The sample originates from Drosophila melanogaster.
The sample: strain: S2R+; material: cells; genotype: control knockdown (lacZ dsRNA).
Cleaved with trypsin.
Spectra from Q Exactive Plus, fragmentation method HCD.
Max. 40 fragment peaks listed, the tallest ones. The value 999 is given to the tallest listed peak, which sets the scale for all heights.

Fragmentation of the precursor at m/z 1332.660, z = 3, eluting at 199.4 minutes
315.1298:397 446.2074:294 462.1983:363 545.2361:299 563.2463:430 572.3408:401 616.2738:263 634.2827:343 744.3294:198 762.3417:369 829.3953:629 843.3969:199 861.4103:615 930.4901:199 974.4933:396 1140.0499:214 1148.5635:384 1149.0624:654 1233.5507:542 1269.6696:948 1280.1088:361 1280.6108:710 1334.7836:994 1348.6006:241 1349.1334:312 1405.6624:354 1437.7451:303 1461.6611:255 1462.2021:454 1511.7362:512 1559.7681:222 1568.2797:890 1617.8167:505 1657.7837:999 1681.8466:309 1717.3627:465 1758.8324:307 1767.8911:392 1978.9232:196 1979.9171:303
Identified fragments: 446.21 y3 | 1233.55 y9 | 1461.66 y11 | 1657.78 y13 | 829.40 y13++ | 1758.83 y14 | 1978.92 y16 | 1280.11 y22++ | 1405.66 y24++ | 1462.20 y25++ | 1511.74 y26++ | 1568.28 y27++ | 1617.82 y28++ | 1681.85 y29++ | 1717.36 y30++ | 1767.89 y31++ | 315.13 b4 | 462.20 b5 | 563.25 b6 | 634.28 b7 | 762.34 b8 | 861.41 b9 | 974.49 b10 | 1437.75 b14 | 1559.77 y27-NH3++ | 545.24 b6-H2O | 616.27 b7-H2O | 744.33 b8-H2O | 843.40 b9-H2O | 1280.61 y22++ M+1 | 1979.92 y16 M+1
Candidates:
- GAADFTAQVIVLNHPGQIANGYTPVLDC[+125.0477]HTAHIAC[+125.0477]K (0.90)
Molecular formula: C177H271N49O53S2; Order taken from the database: G1-D4, N13-H14, P15-N20, G21-Y22, P24-V25, L26-D27, C28-I33, A34-K36